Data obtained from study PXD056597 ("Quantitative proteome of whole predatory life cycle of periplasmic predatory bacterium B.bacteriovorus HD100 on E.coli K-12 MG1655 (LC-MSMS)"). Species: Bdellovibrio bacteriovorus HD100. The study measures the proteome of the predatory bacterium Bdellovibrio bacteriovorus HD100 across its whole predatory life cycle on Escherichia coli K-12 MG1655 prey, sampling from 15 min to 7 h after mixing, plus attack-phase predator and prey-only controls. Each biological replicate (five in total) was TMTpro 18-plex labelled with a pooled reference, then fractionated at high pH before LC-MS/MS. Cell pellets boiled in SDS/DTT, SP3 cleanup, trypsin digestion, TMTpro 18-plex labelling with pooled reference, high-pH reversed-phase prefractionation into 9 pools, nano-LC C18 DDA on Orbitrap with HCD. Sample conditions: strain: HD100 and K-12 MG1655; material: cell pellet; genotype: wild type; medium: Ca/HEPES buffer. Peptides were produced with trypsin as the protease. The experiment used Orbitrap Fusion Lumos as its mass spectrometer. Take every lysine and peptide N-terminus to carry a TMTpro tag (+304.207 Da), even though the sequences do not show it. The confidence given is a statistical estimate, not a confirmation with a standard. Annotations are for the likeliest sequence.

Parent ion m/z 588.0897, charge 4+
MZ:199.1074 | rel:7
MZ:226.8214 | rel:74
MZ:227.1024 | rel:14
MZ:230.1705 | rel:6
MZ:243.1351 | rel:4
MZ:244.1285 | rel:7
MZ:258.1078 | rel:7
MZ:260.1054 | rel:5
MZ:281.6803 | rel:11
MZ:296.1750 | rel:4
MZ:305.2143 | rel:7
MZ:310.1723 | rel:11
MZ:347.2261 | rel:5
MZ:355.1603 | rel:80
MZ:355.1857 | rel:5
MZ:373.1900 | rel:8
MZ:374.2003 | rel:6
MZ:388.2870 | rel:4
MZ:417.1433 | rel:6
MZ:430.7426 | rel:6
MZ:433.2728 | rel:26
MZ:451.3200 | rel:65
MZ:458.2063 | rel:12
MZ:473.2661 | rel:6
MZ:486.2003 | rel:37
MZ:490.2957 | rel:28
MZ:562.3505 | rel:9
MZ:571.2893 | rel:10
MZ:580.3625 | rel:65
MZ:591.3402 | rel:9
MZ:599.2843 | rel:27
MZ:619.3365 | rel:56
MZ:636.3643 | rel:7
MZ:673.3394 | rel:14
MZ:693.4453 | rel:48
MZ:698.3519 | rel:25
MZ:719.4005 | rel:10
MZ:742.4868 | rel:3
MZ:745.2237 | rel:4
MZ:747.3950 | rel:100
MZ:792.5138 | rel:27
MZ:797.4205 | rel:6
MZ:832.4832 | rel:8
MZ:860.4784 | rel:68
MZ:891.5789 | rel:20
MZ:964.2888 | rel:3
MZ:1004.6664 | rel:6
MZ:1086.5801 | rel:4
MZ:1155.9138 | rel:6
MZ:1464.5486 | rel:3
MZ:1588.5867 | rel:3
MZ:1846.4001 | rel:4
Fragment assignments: 451.32 [y1 +K]; 580.36 [y2 +E]; 693.45 [y3 +L]; 347.23 [y3 2+]; 792.51 [y4 +V]; 891.58 [y5 +V]; 1004.67 [y6 +I]; 433.27 [b1 +Q]; 490.30 [b2 +G]; 619.34 [b3 +E]; 747.40 [b4 +Q]; 860.48 [b5 +I]; 1086.58 [b7 +PE]; 562.35 [y2-H2O]; 281.68 [y2-H2O 2+]; 473.27 [b2-NH3]; 591.34 [a3]; 719.40 [a4]; 832.48 [a5]; 199.11 [internal-PE-CO]; 227.10 [internal-PE]; 243.14 [internal-LE]; 258.11 [internal-EQ]; 260.11 [internal-QM]; 355.16 [internal-PEQ]; 373.19 [internal-QMI]; 486.20 [internal-PEQM]; 599.28 [internal-PEQMI]; 698.35 [internal-PEQMIV]; 305.21 [whole tag]
First choice: QGEQIPEQMIVVLEK, probability 0.99
Mods: only the fixed ones | Chemical formula: C92[13C]14H179N21[15N]4O31S | Intensity explained: 79% | From protein: Electron transfer flavoprotein-ubiquinone oxidoreductase (etf-QO, Q6MPB3) | Position in protein: 53-67 | Order not shown by the fragments: P6-E7, Q8-M9